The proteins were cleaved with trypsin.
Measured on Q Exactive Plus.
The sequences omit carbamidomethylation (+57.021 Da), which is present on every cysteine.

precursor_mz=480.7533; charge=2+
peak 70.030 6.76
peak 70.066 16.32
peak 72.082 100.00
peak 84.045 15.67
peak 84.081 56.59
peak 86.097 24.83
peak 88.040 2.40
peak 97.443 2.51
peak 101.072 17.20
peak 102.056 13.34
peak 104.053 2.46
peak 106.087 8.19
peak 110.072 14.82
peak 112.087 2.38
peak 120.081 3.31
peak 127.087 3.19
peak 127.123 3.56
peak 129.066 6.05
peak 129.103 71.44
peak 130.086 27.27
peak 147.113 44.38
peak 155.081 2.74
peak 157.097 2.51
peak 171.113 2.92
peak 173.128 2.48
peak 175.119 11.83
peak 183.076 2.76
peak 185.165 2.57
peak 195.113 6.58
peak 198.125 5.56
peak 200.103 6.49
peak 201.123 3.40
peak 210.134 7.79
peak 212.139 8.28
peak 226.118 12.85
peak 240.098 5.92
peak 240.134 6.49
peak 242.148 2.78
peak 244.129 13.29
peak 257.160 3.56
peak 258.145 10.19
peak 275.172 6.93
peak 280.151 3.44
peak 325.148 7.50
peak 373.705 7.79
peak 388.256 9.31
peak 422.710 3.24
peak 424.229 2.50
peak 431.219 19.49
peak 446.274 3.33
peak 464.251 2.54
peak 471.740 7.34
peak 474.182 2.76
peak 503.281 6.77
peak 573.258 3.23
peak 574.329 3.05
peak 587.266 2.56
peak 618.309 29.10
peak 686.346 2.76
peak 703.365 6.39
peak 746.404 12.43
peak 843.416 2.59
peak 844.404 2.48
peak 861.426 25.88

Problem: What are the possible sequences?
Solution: DKDDVIQK
Certainty: firm, 98%

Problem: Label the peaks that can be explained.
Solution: 147.11 y1, 275.17 y2, 388.26 y3, 244.13 b2, 474.18 b4, 573.26 b5, 686.35 b6, 129.10 y1-H2O, 130.09 y1-NH3, 257.16 y2-H2O, 258.15 y2-NH3, 226.12 b2-H2O, 88.04 a1, 471.74 prec-H2O 2+, 72.08 Imm-V, 84.05 Imm-Q-NH3, 84.08 Imm-K-NH3, 86.10 Imm-L/I, 101.07 Imm-Q

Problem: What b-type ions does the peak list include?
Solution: b2, b4, b5 and b6.